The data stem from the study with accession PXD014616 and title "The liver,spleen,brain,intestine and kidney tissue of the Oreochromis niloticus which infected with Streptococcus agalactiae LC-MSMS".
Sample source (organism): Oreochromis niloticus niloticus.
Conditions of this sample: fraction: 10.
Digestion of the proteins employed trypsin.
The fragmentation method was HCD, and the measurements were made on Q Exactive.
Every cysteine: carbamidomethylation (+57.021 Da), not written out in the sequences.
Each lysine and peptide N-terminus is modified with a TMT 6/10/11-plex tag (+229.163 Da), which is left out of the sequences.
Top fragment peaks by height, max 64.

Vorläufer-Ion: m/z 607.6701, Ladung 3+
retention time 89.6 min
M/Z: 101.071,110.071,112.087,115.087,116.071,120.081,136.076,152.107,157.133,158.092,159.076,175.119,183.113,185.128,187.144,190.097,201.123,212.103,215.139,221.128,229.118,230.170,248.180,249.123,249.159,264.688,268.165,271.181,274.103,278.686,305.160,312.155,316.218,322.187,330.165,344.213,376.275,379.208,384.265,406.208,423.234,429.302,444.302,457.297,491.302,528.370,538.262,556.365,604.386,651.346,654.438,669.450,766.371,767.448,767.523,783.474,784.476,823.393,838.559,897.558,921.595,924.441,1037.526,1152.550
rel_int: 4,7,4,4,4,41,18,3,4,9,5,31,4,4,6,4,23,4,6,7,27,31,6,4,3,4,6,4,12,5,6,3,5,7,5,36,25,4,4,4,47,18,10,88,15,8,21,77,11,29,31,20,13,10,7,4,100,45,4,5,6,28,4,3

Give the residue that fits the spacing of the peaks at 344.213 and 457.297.
The gap amounts to 113.084; the matching residue is leucine or isoleucine (L/I) at residue mass 113.084.

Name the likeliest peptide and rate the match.
NLVLDLTGDLDTFR [near certain, 99%]

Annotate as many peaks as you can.
175.119 y1 +R, 322.187 y2 +F, 423.234 y3 +T, 538.262 y4 +D, 651.346 y5 +L, 766.371 y6 +D, 823.393 y7 +G, 924.441 y8 +T, 1037.526 y9 +L, 1152.550 y10 +D, 344.213 b1 +N, 457.297 b2 +L, 556.365 b3 +V, 669.450 b4 +L, 784.476 b5 +D, 897.558 b6 +L, 158.092 y1-NH3, 305.160 y2-NH3, 406.208 y3-NH3, 767.448 b5-NH3, 316.218 a1, 429.302 a2, 528.370 a3, 159.076 internal-TG, 187.144 internal-LT-CO, 201.123 internal-LD-CO, 215.139 internal-LT, 221.128 internal-TF-CO, 229.118 internal-LD, 249.123 internal-TF, 274.103 internal-TGD, 312.155 internal-DLT-H2O, 330.165 internal-DLT, 112.087 immonium R-NH3, 120.081 immonium F, 230.170 intact tag

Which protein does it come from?
Rho GDP-dissociation inhibitor 1 (ARHGDIA, A0A669ESU4), residues 86 to 99.

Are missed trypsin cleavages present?
None were missed.

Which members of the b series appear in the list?
b1, b2, b3, b4, b5 and b6.

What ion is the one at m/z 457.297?
The ion observed at m/z 457.297 is b2. It represents the first 2 residues (NL), charge 1+.